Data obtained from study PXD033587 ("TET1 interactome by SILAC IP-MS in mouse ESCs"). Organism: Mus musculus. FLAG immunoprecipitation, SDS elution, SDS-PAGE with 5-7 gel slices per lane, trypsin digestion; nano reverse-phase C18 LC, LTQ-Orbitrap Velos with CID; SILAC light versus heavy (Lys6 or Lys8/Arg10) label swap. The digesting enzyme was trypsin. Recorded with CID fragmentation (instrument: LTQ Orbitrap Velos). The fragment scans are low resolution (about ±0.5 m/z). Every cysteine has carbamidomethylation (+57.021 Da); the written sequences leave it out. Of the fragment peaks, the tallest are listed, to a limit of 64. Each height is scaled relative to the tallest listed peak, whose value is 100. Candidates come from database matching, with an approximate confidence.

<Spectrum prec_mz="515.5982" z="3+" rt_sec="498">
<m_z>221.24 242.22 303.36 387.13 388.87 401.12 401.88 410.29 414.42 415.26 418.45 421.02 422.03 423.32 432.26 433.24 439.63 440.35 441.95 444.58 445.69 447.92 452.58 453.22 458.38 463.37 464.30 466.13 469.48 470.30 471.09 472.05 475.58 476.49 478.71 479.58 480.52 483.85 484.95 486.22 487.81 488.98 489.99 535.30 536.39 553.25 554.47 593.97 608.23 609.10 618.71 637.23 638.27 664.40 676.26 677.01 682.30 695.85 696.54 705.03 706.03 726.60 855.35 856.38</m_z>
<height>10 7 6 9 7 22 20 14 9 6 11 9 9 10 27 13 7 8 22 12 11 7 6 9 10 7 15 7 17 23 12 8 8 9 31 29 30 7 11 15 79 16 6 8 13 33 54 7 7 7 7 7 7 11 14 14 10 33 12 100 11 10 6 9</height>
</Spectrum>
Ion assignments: 418.45 y3 +R[Label:13C(6)15N(4)]PK[Label:13C(6)15N(2)], 726.60 y6 +GDK[Label:13C(6)15N(2)], 618.71 y10++, 676.26 y11++ +D, 705.03 y12++ +G, 553.25 b5, 682.30 b6 +E, 695.85 b12++, 535.30 b5-H2O, 410.29 b7++ or a4, 432.26 y7++ or b11+++, 554.47 y4 or y9++
Suggested sequence: K[Label:13C(6)15N(2)]GDEDEHGDK[Label:13C(6)15N(2)]R[Label:13C(6)15N(4)]PK[Label:13C(6)15N(2)] [0.99]
PTMs: a heavy SILAC label on K1, a heavy SILAC label on K10, a heavy SILAC label on R11 and a heavy SILAC label on K13
Intensity explained: 32%
Bond coverage: 8 of 12
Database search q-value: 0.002
Neutral mass: 1543.773 Da
Order taken from the database: E4-D5, G8-K10, R11-P12